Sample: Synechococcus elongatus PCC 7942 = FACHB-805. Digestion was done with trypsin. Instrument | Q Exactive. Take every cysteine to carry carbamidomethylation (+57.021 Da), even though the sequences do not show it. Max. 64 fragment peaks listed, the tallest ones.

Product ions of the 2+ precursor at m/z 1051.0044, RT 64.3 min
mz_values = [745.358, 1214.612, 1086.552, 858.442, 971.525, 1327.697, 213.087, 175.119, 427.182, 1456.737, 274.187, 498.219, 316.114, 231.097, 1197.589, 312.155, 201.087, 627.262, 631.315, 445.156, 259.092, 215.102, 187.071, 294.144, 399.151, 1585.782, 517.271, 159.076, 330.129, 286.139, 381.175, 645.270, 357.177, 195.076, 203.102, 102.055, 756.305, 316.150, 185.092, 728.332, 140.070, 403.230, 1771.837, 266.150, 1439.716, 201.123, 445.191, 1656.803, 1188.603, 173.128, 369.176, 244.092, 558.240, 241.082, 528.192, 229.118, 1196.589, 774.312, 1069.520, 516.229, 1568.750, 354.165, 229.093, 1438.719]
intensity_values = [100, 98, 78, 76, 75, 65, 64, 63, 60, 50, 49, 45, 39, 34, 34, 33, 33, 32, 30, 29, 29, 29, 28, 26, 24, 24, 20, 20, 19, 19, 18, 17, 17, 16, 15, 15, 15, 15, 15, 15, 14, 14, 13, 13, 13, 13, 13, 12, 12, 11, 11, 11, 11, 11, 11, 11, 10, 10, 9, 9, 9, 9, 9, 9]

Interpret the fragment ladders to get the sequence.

The neutral mass calculated from the precursor m/z 1051.0044 and charge 2+ is 2099.994 Da.

Stepping through the y ions from the C-terminus, beginning from water plus a proton (19.018):
y1 175.119: +156.101 = R
y2 274.187: +99.068 = V
y3 403.230: +129.043 = E
y4 517.271: +114.041 = N
y5 631.315: +114.044 = N
y6 745.358: +114.043 = N
y7 858.442: +113.084 = L/I
y8 971.525: +113.083 = L/I
y9 1086.552: +115.027 = D
y10 1214.612: +128.060 = Q
y11 1327.697: +113.085 = L/I
y12 1456.737: +129.040 = E
y13 1585.782: +129.045 = E
y14 1656.803: +71.021 = A
y15 1771.837: +115.034 = D
Last y ion to MH+: 329.16 = an unresolved gap

b ladder from the N-terminus, baseline proton = 1.007:
b2 231.097: +230.090 = a gap, perhaps E + T, or M + V
b4 445.191: +214.094 = a gap, perhaps D + V
b5 516.229: +71.038 = A
b6 645.270: +129.041 = E
b7 774.312: +129.042 = E

Joining the ladders at b 231.097 and y 1771.837: 99.07 = V

Result: [gap 230.090]VDAEELQDLLNNNEVR, incomplete where a mass is shown. Read L as L or I.

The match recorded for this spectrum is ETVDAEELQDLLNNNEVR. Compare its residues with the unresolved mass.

ET weighs 230.090, for the gap of 230.090.
Its calculated mass is 2099.997 Da, and the precursor gives 2099.994.

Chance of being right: 99%
Fragment annotation:
y1 +R	175.119
y2 +V	274.187
y3 +E	403.230
y4 +N	517.271
y5 +N	631.315
y6 +N	745.358
y7 +L	858.442
y8 +L	971.525
y9 +D	1086.552
y10 +Q	1214.612
y11 +L	1327.697
y12 +E	1456.737
y13 +E	1585.782
y14 +A	1656.803
y15 +D	1771.837
b2 +ET	231.097
b4 +VD	445.191
b5 +A	516.229
b6 +E	645.270
b7 +E	774.312
y6-17	728.332
y9-17	1069.520
y10-18	1196.589
y10-17	1197.589
y12-18	1438.719
y12-17	1439.716
y13-17	1568.750
b2-18	213.087
b3-18	312.155
b4-18	427.182
b5-18	498.219
b6-18	627.262
b7-18	756.305
a1	102.055
a2	203.102
internal-DA-28	159.076
internal-TV-28	173.128
internal-DA	187.071
internal-AE	201.087
internal-TV	201.123
internal-VD	215.102
internal-NN	229.093
internal-DL	229.118
internal-EE-18	241.082
internal-QD	244.092
internal-EE	259.092
internal-VDA	286.139
internal-DAE	316.114
internal-TVD	316.150
internal-AEE	330.129
internal-LQD	357.177
internal-DAEE	445.156